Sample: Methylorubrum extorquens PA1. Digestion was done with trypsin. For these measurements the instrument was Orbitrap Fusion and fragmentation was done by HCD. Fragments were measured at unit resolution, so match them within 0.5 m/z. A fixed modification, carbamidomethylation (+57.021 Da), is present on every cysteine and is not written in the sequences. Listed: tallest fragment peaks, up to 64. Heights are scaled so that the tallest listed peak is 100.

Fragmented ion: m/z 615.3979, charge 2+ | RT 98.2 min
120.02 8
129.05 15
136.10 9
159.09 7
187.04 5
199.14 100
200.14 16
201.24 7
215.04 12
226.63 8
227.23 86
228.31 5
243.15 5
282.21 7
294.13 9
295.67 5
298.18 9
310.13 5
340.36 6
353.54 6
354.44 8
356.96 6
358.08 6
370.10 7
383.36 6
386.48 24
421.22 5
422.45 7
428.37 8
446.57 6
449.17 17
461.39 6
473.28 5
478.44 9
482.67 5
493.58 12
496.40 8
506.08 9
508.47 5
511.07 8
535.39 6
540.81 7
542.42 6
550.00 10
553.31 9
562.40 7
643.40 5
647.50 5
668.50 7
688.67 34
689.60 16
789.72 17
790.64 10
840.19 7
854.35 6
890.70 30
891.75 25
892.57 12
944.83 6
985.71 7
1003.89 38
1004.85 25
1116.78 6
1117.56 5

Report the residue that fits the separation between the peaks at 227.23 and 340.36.
With a residue mass of 113.08, leucine or isoleucine (L/I) matches the gap of 113.13.

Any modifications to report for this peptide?
Modifications to report: none.

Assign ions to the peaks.
mz,ion
294.13,y2+ +FK
478.44,y4+ +AL
688.67,y6+ +PL
789.72,y7+ +T
890.70,y8+ +T
1003.89,y9+ +L
1116.78,y10+ +L
227.23,b2+ +IL
340.36,b3+ +L
542.42,b5+ +TT
129.05,y1-H2O+
461.39,y4-NH3+
386.48,y7-H2O++
985.71,y9-H2O+
493.58,y9-H2O++
550.00,y10-H2O++
199.14,a2+
689.60,y6+ M+1
790.64,y7+ M+1
1004.85,y9+ M+1

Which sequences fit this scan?
ILLTTPLALFK (confident, 99%)

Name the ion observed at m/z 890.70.
The ion observed at m/z 890.70 is y8+. It represents the last 8 residues (TTPLALFK), charge 1+.